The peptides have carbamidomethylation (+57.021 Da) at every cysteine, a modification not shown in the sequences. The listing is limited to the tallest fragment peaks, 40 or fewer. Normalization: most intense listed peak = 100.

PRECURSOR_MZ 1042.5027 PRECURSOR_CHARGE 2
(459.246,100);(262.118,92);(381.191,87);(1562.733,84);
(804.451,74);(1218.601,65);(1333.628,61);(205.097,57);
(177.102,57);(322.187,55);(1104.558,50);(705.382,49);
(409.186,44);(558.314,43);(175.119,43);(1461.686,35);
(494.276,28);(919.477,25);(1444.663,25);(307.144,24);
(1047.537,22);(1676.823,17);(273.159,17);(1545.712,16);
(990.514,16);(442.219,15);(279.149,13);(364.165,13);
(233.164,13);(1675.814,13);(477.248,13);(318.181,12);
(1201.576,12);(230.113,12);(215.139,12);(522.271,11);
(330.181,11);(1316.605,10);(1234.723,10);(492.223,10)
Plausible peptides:
1. GFGFITQDNGGADVFVHFR [99%]
Mods: none | Chemical formula: C96H134N26O27 | Monoisotopic mass: 2082.9912 Da | Precursor mass error: -0.2 ppm | Intensity explained: 91% | Bonds covered: 17 of 18 | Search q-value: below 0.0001
Fragment assignments: 175.12: y1; 177.10: a2; 205.10: b2; 215.14: internal IT; 230.11: internal TQ; 262.12: b3; 318.18: internal GFI; 322.19: y2; 381.19: a4; 409.19: b4; 442.22: y3-NH3; 459.25: y3; 494.28: a5; 522.27: b5; 558.31: y4; 705.38: y5; 804.45: y6; 919.48: y7; 990.51: y8; 1047.54: y9; 1104.56: y10; 1201.58: y11-NH3; 1218.60: y11; 1316.61: y12-NH3; 1333.63: y12; 1444.66: y13-NH3; 1461.69: y13; 1545.71: y14-NH3; 1562.73: y14; 1675.81: y15; 1676.82: y15 iso1

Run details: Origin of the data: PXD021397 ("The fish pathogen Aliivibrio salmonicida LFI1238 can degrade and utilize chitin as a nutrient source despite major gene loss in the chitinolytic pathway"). Source species: Aliivibrio salmonicida LFI1238. Sample conditions: strain: LFI1238; medium: minimal medium with 1% beta-chitin as sole carbon source; time: mid-exponential phase. The digestion used trypsin. Spectra from Q Exactive, fragmentation method HCD.